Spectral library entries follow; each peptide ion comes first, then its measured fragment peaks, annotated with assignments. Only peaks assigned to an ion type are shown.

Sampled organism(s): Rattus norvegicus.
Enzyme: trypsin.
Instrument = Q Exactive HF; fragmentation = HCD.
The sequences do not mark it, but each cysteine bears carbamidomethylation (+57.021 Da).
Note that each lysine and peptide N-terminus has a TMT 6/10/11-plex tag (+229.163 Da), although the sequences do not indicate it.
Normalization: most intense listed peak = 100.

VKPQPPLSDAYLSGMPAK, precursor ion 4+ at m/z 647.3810
104.053  15.3 <immonium M>
136.076  51.0 <immonium Y>
230.171  68.4 <whole tag>
272.687  35.9 <y3^2+>
301.244  9.0 <a1>
329.239  23.9 <b1>
376.276  89.5 <y1>
447.314  23.7 <y2>
456.310  21.5 <b4^2+>
544.366  100.0 <y3>
609.901  8.4 <b7^2+>
653.423  6.1 <b8^2+>
675.405  5.3 <y4>
686.501  6.4 <b2>
710.934  56.8 <b9^2+>
732.441  9.6 <y5>
746.453  79.9 <b10^2+>
819.460  10.6 <y6>
827.987  35.3 <b11^2+>
911.611  10.2 <b4>
919.035  5.6 <b13-H2O^2+>
947.536  6.9 <b14-H2O^2+>
Assignment confidence: 0.99